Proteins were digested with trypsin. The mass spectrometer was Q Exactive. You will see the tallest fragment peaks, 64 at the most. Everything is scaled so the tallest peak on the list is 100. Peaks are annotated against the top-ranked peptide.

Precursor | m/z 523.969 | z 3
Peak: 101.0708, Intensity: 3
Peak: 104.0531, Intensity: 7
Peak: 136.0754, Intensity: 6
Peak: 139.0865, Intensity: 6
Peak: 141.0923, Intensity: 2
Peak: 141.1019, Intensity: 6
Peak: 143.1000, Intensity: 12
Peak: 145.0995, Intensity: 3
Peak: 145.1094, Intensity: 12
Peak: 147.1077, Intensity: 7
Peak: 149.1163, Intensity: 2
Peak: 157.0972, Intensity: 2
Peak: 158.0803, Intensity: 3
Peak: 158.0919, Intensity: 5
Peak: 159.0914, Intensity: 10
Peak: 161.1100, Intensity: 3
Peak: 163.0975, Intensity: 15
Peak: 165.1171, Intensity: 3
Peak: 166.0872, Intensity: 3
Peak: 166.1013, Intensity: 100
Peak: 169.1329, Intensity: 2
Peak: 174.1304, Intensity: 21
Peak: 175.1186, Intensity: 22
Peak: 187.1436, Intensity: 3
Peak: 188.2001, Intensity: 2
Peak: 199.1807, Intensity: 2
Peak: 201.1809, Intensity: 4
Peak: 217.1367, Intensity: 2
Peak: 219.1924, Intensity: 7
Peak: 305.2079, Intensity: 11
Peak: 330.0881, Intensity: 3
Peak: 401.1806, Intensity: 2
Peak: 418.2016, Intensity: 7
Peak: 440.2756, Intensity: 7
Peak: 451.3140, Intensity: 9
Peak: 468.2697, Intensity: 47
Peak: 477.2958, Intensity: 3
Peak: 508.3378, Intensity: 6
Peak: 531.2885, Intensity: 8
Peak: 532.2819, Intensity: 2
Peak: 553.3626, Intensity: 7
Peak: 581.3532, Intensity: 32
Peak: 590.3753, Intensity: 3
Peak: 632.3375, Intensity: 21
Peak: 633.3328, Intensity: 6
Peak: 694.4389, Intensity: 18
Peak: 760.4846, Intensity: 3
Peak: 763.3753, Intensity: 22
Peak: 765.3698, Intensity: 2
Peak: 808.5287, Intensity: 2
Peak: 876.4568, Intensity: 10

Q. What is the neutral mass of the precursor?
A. Result 1568.885 Da; calc: (m/z − 1.00728) × 3.

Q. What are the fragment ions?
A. y1 = 175.1186, y3 = 418.2016, y4 = 531.2885, y5 = 632.3375, y6 = 763.3753, y7 = 876.4568, b1 = 468.2697, b2 = 581.3532, b3 = 694.4389, y1-NH3 = 158.0919, y3-NH3 = 401.1806, a1 = 440.2756, a2 = 553.3626, imm Q = 101.0708, imm M = 104.0531, imm Y = 136.0754

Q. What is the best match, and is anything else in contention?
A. (+304.21)-YIILMTLQDR
Probability: 99%

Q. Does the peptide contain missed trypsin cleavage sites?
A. Zero missed sites.

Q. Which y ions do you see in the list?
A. y1, y3, y4, y5, y6 and y7.

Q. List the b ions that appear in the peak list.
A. b1, b2 and b3.